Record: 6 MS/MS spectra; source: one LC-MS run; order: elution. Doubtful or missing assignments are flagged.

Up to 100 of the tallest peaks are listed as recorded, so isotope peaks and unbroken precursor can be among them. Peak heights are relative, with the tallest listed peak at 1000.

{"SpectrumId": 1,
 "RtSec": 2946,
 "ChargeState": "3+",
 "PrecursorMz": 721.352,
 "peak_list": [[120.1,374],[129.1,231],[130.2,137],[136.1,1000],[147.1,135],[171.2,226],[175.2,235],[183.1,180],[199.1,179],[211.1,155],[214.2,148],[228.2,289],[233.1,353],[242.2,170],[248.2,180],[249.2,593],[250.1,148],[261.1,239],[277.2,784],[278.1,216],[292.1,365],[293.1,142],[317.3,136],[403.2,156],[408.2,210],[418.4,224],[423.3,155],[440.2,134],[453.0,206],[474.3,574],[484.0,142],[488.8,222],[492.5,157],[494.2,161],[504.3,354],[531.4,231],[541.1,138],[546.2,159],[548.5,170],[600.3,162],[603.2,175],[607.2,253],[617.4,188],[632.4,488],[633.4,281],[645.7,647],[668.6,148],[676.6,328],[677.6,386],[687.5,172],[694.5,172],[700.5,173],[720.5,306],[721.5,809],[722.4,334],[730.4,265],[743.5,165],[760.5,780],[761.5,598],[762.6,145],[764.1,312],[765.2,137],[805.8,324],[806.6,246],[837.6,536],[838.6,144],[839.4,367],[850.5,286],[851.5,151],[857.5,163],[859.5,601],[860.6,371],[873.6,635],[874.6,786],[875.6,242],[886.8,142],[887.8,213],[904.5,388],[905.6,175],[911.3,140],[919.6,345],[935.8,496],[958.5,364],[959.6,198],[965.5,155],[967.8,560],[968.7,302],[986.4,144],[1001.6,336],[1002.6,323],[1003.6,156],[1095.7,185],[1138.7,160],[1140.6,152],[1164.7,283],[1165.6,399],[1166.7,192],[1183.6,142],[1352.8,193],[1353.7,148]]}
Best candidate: INPYM(+15.99)SSPC(+57.02)HVELILSER picked at isotope +1 - confident
Molecular formula: C93H149N25O30S2; Matched intensity: 24%; Measured neutral mass: 2161.034 Da (M+1 peak)
Interpreted peaks: 136.1 -> Y immonium | 175.2 -> y1 | 211.1 -> b2-NH3 | 228.2 -> b2 | 504.3 -> y4 | 548.5 -> y9++ | 600.3 -> y5-NH3 | 617.4 -> y5 | 645.7 -> y16+++ | 730.4 -> y6 | 764.1 -> y13++ | 837.6 -> y14++ | 859.5 -> y7 | 860.6 -> y7 13C | 958.5 -> y8 | 959.6 -> y8 13C | 967.8 -> y16++ | 1095.7 -> y9 | 1352.8 -> y11 | 1353.7 -> y11 13C

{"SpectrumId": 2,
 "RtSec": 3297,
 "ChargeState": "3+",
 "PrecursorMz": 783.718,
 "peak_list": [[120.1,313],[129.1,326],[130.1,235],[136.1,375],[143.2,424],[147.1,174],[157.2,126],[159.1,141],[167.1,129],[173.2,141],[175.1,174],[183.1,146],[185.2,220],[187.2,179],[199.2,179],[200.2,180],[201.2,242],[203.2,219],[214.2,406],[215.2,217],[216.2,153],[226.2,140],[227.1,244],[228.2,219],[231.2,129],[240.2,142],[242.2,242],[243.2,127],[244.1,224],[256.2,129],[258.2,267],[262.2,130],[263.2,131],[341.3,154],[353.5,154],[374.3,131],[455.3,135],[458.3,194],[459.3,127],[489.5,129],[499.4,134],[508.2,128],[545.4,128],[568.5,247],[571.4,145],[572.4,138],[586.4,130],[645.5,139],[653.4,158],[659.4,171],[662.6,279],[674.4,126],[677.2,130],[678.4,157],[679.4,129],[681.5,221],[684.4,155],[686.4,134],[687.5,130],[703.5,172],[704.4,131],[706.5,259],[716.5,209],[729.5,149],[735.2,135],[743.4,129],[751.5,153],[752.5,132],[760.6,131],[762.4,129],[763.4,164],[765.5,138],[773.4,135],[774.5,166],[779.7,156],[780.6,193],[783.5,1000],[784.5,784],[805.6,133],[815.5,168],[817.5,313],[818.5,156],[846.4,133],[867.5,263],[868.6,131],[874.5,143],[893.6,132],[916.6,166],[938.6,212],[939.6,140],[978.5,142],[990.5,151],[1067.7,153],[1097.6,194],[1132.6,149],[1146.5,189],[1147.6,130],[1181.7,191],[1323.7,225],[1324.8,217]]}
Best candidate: TEDM(+15.99)ANLTYLNEASVIH(+57.02)NLK - likely
Measured neutral mass: 2348.132 Da
Interpreted peaks: 136.1 -> Y immonium | 147.1 -> y1 | 203.2 -> a2 | 231.2 -> b2 | 374.3 -> y3 | 568.5 -> y4 | 678.4 -> b6 | 681.5 -> y5 | 706.5 -> b12++ | 729.5 -> y12++ | 763.4 -> a7 or y6-NH3 | 780.6 -> y6 | 867.5 -> y7 | 868.6 -> y7 13C | 893.6 -> y15++ | 938.6 -> y8 | 939.6 -> y8 13C | 1067.7 -> y9 | 1181.7 -> y10

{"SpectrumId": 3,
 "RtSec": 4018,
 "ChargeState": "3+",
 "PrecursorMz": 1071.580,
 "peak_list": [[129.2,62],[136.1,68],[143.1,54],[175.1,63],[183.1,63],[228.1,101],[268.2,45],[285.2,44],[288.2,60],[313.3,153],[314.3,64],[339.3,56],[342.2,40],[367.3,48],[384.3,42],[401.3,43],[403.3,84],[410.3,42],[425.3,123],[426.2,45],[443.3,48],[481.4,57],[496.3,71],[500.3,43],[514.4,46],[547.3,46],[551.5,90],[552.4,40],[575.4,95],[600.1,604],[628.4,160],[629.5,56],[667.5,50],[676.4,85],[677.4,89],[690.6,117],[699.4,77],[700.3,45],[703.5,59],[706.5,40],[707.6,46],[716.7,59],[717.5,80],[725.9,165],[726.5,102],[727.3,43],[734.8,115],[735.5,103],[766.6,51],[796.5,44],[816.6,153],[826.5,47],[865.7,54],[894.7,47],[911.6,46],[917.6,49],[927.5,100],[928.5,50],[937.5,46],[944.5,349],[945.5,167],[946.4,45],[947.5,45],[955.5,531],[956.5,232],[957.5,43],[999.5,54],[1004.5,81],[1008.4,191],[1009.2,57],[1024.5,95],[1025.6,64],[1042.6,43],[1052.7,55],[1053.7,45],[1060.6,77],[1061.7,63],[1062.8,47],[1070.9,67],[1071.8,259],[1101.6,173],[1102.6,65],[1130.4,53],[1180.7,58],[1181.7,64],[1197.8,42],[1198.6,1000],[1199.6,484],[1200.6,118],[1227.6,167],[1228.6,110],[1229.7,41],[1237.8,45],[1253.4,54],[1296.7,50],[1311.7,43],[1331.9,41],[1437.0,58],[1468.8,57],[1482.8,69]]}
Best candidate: LGGIPIGVIAAETRPVEVVIPADPGNPESDTK picked at isotope +1 - possible / ILLSTPSSRELRC(+57.02)QGISLQGANLSNLDLR picked at isotope +1 - unlikely
Another sequence also explains some of the peaks.
Measured neutral mass: 3211.718 Da (M+1 peak)
Interpreted peaks for the first candidate: 129.2 -> y1-H2O | 143.1 -> a2 | 228.1 -> b3 | 313.3 -> a4 | 551.5 -> b6 | 552.4 -> b6 13C | 676.4 -> y6 | 707.6 -> b8 | 927.5 -> y9-NH3 or b19-H2O++ | 944.5 -> y9 | 945.5 -> y9 13C | 1130.4 -> y11 | 1227.6 -> y12 | 1228.6 -> y12 13C | 1253.4 -> y24++ | 1482.8 -> b30++

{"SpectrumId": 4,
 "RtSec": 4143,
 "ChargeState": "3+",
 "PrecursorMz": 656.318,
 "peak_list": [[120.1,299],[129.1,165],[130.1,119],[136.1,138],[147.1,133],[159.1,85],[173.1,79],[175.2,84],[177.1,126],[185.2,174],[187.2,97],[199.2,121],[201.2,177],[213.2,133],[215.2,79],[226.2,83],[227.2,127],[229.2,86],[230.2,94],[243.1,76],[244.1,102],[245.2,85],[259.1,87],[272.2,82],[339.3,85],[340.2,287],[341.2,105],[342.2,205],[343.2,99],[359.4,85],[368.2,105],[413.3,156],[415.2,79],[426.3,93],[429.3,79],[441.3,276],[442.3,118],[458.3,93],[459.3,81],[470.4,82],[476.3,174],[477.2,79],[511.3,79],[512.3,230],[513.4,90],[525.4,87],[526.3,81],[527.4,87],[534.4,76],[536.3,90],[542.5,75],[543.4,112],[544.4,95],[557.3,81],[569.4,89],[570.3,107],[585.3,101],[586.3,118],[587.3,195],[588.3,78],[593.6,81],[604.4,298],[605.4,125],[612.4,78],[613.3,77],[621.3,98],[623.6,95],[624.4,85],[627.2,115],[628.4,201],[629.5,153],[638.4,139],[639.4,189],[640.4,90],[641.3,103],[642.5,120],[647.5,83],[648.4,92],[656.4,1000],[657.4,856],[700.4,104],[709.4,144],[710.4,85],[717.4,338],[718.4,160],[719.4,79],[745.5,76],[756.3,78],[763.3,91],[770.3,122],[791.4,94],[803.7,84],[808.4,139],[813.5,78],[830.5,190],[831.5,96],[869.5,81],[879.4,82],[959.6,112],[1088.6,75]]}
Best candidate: (+57.02)-FYPEDVAEELIQNNTK - possible
Measured neutral mass: 1965.932 Da
Interpreted peaks: 120.1 -> F immonium | 129.1 -> y1-H2O | 136.1 -> Y immonium | 147.1 -> y1 | 177.1 -> a1 | 230.2 -> y2-H2O | 340.2 -> a2 | 359.4 -> y6++ | 368.2 -> b2 | 458.3 -> y4-H2O | 476.3 -> y4 | 569.4 -> b9++ | 604.4 -> y5 | 605.4 -> y5 13C | 709.4 -> b5 | 710.4 -> b5 13C | 717.4 -> y6 | 718.4 -> y6 13C | 803.7 -> b13++ | 808.4 -> b6 | 813.5 -> y7-NH3 | 830.5 -> y7 | 831.5 -> y7 13C | 879.4 -> b7 | 959.6 -> y8 | 1088.6 -> y9

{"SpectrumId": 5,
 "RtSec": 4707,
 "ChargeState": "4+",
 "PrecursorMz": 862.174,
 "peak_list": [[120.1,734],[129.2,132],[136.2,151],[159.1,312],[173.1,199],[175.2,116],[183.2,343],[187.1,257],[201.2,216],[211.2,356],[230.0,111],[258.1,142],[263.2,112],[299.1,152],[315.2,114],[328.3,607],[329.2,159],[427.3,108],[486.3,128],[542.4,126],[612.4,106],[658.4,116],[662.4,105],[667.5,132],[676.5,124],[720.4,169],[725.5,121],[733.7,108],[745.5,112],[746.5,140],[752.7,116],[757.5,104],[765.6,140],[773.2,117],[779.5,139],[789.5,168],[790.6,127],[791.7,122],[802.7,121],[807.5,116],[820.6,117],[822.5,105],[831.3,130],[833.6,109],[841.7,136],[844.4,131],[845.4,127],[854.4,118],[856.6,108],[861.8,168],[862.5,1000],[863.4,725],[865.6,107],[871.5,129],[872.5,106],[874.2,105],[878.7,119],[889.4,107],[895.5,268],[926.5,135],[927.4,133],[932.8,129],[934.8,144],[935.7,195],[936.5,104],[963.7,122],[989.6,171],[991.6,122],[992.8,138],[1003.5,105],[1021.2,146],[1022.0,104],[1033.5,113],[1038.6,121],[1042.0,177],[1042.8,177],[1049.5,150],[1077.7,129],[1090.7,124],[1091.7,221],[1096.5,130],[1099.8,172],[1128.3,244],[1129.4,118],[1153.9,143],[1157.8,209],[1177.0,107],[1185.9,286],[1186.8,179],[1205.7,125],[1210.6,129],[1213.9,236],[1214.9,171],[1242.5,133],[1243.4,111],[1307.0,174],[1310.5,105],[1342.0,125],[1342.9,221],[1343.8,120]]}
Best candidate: no peptide assigned
Measured neutral mass: 3444.667 Da

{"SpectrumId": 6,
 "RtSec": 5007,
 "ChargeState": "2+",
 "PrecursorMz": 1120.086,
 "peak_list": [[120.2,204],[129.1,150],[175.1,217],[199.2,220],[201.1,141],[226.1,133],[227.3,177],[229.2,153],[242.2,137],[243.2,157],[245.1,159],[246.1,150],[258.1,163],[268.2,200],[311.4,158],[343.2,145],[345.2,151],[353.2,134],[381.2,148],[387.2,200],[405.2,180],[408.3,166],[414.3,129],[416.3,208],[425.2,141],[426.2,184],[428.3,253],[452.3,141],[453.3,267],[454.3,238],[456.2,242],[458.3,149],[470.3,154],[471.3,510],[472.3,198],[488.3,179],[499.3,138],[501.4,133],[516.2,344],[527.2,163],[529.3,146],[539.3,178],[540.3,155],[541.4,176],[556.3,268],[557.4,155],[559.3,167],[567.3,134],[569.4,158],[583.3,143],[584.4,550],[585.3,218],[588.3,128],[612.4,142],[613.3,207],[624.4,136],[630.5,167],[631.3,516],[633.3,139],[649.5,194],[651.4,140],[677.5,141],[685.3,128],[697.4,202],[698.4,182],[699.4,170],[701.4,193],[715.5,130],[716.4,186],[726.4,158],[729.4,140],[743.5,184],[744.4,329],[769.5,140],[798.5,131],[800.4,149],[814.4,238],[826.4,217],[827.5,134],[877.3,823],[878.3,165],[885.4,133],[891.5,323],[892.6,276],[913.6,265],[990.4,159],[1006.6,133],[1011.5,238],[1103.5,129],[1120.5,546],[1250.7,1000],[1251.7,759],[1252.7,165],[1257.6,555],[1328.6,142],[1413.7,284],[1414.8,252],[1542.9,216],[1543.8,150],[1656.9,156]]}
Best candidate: (+57.02)-APTSGIIEYPFDLETIIFR - probable
Molecular formula: C105H159N23O31; Matched intensity: 33%; Measured neutral mass: 2238.157 Da
Interpreted peaks: 120.2 -> F immonium | 129.1 -> b1 | 175.1 -> y1 | 226.1 -> b2 | 414.3 -> b4 | 453.3 -> b5-H2O | 471.3 -> b5 | 472.3 -> b5 13C | 556.3 -> a6 | 584.4 -> b6 | 585.3 -> b6 13C | 649.5 -> y5 | 697.4 -> b7 | 798.5 -> a8 | 826.4 -> b8 | 827.5 -> b8 13C | 891.5 -> y7 | 913.6 -> y15++ | 1006.6 -> y8 | 1250.7 -> y10 | 1251.7 -> y10 13C | 1413.7 -> y11 | 1414.8 -> y11 13C | 1542.9 -> y12 | 1543.8 -> y12 13C

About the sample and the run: The sample was prepared from Exaiptasia diaphana. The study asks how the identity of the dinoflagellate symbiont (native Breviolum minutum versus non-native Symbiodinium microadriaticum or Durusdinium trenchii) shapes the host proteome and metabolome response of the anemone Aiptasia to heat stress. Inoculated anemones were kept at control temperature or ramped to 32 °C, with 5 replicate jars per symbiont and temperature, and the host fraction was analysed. Recorded for this sample: material: host tissue fraction (symbionts removed). Digest: trypsin. The fragmentation method was HCD, and the measurements were made on Orbitrap Fusion Lumos. Expect fragment mass errors of up to 0.5 m/z.